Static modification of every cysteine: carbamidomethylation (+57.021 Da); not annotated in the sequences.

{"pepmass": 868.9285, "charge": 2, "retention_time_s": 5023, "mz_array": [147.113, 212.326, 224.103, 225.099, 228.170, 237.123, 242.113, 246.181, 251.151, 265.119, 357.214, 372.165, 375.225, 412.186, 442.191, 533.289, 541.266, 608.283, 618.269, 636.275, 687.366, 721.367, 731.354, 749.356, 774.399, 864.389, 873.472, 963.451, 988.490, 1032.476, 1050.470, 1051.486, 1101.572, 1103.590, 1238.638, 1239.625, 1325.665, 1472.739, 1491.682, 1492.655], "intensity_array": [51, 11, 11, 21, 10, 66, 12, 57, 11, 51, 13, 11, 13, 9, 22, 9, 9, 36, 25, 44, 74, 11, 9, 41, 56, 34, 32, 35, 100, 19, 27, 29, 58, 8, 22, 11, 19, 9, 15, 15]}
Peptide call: TYFSHIDVSPGSAQ(deam)VK
Certainty: high, 99%
Mods: deamidation on Q14 | Precursor mass error: +0.4 ppm | Matched intensity: 93% | Cleavages seen: 12 of 15 | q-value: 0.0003 | Neutral mass: 1735.842 Da
Peaks accounted for:
ion	m/z
y1+	147.113
int(SPG-H2O)	224.103
int(SH)	225.099
y2-H2O+	228.170
a2+	237.123
int(SPG)	242.113
y2+	246.181
int(HI)	251.151
b2+	265.119
y3-H2O+	357.214
int(FSH)	372.165
y3+	375.225
b3+	412.186
int(PGSAQ(deam))	442.191
y5+	533.289
a5+	608.283
b5-H2O+	618.269
b5+	636.275
y7+	687.366
a6+	721.367
b6-H2O+	731.354
b6+	749.356
y8+	774.399
b7+	864.389
y9+	873.472
b8+	963.451
y10+	988.490
b9-H2O+	1032.476
b9+	1050.470
y11+	1101.572
y12+	1238.638
y13+	1325.665
y14+	1472.739
b14+	1491.682

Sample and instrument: In terms of species, the sample is from Rattus norvegicus. The sample: strain: Sprague-Dawley; material: liver; treatment: disulfiram; dose: 100 mg/kg body weight; medium: standard diet; time: 12 weeks. The proteins were cleaved with trypsin. The instrument in this experiment was Q Exactive; ions were fragmented by HCD.